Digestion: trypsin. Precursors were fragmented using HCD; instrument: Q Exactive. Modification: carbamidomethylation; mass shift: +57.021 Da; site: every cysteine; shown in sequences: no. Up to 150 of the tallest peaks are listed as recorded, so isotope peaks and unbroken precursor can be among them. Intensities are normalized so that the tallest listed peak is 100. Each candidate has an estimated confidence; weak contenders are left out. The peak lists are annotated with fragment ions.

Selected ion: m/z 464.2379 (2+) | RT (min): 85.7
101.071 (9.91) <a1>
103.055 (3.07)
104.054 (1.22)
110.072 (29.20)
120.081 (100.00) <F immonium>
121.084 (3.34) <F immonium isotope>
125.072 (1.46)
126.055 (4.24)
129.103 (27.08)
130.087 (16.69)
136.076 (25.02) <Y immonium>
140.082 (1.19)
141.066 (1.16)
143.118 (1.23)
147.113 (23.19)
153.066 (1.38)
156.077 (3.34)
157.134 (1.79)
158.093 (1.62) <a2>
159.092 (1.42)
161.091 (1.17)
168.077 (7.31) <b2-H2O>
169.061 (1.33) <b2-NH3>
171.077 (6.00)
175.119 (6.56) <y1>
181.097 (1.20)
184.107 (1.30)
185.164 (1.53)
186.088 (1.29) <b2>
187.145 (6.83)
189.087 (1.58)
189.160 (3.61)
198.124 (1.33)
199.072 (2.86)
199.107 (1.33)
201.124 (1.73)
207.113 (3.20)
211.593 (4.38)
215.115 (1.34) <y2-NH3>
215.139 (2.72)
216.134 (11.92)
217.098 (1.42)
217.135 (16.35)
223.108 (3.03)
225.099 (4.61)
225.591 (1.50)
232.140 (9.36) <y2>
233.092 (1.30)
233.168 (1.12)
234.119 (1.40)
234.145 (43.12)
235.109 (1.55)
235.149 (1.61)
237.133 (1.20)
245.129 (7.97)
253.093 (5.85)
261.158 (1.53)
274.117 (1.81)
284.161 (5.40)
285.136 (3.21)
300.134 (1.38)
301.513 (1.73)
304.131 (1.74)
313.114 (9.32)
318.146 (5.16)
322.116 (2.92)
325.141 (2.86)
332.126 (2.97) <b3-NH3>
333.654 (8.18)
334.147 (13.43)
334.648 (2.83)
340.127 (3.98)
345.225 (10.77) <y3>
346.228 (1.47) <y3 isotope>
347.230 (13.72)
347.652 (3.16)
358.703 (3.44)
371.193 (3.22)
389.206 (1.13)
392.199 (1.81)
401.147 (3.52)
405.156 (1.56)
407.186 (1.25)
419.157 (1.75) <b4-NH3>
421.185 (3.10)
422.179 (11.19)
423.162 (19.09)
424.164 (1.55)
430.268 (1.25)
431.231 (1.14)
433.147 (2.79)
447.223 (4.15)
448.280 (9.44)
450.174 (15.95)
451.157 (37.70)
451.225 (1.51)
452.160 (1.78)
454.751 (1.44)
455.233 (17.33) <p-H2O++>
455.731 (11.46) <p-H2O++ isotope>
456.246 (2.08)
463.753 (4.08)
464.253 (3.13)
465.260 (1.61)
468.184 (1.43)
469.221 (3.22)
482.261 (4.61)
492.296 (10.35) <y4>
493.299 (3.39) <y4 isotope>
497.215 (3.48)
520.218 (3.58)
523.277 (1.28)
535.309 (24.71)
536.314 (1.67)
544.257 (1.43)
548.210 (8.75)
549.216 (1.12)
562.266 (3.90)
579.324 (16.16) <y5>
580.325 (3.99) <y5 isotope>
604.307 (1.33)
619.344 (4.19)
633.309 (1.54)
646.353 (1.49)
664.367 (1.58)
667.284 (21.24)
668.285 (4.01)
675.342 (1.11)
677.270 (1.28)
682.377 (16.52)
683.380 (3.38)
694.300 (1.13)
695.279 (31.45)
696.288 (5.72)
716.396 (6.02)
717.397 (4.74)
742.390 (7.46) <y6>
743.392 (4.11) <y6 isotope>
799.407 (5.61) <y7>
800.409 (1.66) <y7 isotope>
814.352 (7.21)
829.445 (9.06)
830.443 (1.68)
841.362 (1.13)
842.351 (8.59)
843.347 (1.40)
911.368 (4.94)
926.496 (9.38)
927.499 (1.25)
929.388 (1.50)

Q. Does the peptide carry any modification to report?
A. Modifications to report: none.

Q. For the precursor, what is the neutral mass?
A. Result 926.461 Da; calc: (m/z − 1.00728) × 2.

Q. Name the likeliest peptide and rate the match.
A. QGYSFLGR, 99%

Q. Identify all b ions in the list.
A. b2.